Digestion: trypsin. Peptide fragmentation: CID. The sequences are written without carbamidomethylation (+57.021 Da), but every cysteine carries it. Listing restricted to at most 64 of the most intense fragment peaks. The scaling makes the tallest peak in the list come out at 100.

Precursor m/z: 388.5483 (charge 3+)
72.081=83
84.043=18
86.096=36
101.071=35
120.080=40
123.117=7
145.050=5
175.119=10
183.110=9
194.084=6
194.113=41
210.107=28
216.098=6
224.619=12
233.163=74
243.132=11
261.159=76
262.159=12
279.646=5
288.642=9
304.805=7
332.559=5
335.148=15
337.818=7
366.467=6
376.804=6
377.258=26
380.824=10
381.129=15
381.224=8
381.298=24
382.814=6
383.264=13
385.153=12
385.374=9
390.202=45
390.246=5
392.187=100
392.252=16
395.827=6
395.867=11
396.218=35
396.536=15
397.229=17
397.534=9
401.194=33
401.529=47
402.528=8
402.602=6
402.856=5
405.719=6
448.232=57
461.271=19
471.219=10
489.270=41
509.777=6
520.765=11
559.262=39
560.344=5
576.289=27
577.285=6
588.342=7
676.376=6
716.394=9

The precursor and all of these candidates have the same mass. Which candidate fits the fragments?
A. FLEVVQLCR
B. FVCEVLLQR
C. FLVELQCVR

Chosen: A (FLEVVQLCR). Matched b and y ion counts: 10 for A, 1 for B and 3 for C.

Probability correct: 0.99
Interpreted peaks:
y1 175.12
y2 335.15
y3 448.23
y3++ 224.62
y4 576.29
b2 261.16
b3 390.20
b4 489.27
b5 588.34
b6 716.39
y4-NH3 559.26
a2 233.16
a4 461.27
a5 560.34
int(LE) 243.13
V immonium 72.08
E-H2O immonium 84.04
L/I immonium 86.10
Q immonium 101.07
F immonium 120.08